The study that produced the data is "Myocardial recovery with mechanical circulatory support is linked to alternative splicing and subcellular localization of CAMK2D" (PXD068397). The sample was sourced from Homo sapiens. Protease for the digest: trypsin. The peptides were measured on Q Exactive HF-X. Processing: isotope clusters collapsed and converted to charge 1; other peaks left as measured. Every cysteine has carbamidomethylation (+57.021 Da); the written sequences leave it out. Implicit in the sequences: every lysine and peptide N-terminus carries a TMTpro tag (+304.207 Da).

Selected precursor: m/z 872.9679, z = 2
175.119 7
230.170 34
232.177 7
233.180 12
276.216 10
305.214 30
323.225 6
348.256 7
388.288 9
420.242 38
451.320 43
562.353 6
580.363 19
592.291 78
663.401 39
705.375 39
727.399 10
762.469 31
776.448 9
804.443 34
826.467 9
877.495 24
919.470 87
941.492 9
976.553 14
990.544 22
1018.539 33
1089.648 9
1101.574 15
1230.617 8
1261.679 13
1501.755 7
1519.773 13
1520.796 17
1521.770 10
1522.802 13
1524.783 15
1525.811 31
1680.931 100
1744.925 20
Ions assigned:
451.320 → y1
580.363 → y2
727.399 → y3
826.467 → y4
941.492 → y5
420.242 → b1
592.291 → b3
705.375 → b4
804.443 → b5
919.470 → b6
1018.539 → b7
562.353 → y2-H2O
663.401 → y3-CH4SO
762.469 → y4-CH4SO
877.495 → y5-CH4SO
1089.648 → y7-CH4SO
1101.574 → b8-CH4SO
1230.617 → b9-CH4SO
776.448 → a5
990.544 → a7
1744.925 → precursor
305.214 → intact tag
Leading candidate: DGDIVDVM(ox)EK
Reliability: 99%
Chemical formula: C62[13C]14H127N13[15N]4O26S
Calculated mass: 1743.9210 Da
Intensity explained: 65%
Protein match: Sorbin and SH3 domain-containing protein 1 (SORBS1, Q9BX66)
Precursor neutral mass: 1743.921 Da
Order taken from the database: G2-D3